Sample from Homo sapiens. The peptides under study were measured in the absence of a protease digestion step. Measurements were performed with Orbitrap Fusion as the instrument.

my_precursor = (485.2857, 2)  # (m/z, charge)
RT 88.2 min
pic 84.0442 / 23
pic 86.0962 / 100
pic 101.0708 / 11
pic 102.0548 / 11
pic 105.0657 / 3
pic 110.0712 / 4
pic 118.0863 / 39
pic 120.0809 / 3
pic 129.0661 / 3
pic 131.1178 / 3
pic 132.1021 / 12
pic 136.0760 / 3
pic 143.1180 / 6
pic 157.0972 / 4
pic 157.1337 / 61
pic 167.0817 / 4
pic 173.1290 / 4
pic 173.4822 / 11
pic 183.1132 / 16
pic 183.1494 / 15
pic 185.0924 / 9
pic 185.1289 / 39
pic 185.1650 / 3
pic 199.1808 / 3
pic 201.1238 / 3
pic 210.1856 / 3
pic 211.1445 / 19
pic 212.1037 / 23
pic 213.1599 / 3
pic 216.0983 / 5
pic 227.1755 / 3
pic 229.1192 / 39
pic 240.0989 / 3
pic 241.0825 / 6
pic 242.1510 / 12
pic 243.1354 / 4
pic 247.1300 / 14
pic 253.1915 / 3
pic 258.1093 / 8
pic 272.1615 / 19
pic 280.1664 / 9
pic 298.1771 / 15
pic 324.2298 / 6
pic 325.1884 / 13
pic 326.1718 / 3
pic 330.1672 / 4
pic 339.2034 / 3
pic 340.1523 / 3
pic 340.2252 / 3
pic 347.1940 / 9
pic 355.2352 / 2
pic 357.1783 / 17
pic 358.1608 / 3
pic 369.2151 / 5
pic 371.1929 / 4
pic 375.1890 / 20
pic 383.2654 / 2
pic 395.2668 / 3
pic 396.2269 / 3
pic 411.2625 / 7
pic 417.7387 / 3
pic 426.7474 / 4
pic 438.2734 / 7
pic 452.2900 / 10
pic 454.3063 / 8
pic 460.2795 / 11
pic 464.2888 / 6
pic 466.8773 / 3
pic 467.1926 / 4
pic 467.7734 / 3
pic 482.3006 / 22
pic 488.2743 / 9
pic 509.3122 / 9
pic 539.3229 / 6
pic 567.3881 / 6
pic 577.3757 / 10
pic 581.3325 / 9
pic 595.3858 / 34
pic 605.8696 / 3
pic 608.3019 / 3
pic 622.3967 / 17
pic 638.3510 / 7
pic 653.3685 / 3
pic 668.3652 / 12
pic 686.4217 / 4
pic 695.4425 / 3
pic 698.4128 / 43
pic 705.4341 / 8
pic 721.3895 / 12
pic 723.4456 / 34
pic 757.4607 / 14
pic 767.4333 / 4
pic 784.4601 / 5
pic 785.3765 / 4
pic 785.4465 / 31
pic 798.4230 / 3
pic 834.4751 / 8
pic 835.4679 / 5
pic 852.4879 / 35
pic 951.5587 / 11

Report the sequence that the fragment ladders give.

At charge 2+, a precursor m/z of 485.2857 gives a neutral mass of 968.557 Da.

y ladder as read from the C-terminus, with water plus a proton (19.018) as the base:
y1 118.0863: +99.0685 = V
y2 247.1300: +129.0437 = E
y3 375.1890: +128.0590 = Q
y4 488.2743: +113.0853 = L/I
y6 698.4128: +210.1385 = possibly L/I + P
y7 785.4465: +87.0337 = S
Delta mass, final y ion to intact peptide (MH+): 184.12 = possibly A + L/I

Reading the b ions from the N-terminus, with a proton (1.007) as the start:
b2 185.1289: +184.1216 = possibly A + L/I
b3 272.1615: +87.0326 = S
b4 369.2151: +97.0536 = P
b5 482.3006: +113.0855 = L/I
b6 595.3858: +113.0852 = L/I
b7 723.4456: +128.0598 = Q
b8 852.4879: +129.0423 = E
From the final b ion to the whole peptide (MH+ minus water): 99.07 = V

That gives (184.1216 Da)SPLLQEV; these steps do not settle the rest. Read L as L or I.

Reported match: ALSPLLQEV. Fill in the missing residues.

AL accounts for the 184.1216 gap (calc. 184.121).
Total: 968.554 Da calculated, 968.557 Da from the precursor.

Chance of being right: 99%
Explained peaks: 118.0863 [y1 +V], 247.1300 [y2 +E], 375.1890 [y3 +Q], 488.2743 [y4 +L], 698.4128 [y6 +PL], 785.4465 [y7 +S], 185.1289 [b2 +AL], 272.1615 [b3 +S], 369.2151 [b4 +P], 482.3006 [b5 +L], 595.3858 [b6 +L], 723.4456 [b7 +Q], 852.4879 [b8 +E], 229.1192 [y2-H2O], 357.1783 [y3-H2O], 358.1608 [y3-NH3], 767.4333 [y7-H2O], 464.2888 [b5-H2O], 577.3757 [b6-H2O], 705.4341 [b7-H2O], 834.4751 [b8-H2O], 835.4679 [b8-NH3], 157.1337 [a2], 454.3063 [a5], 567.3881 [a6], 157.0972 [int(SP-CO)], 167.0817 [int(SP-H2O)], 173.1290 [int(LS-CO)], 183.1132 [int(LS-H2O)], 183.1494 [int(PL-CO)], 185.0924 [int(SP)], 199.1808 [int(LL-CO)], 201.1238 [int(LS)], 211.1445 [int(PL)], 227.1755 [int(LL)], 240.0989 [int(QE-H2O)], 242.1510 [int(LQ)], 258.1093 [int(QE)], 280.1664 [int(LSP-H2O)], 298.1771 [int(LSP)], 324.2298 [int(PLL)], 355.2352 [int(LLQ)], 371.1929 [int(LQE)], 411.2625 [int(LSPL)], 452.2900 [int(PLLQ)], 581.3325 [int(PLLQE)], 84.0442 [imm(E-H2O)], 86.0962 [imm(L/I)], 101.0708 [imm(Q)], 102.0548 [imm(E)]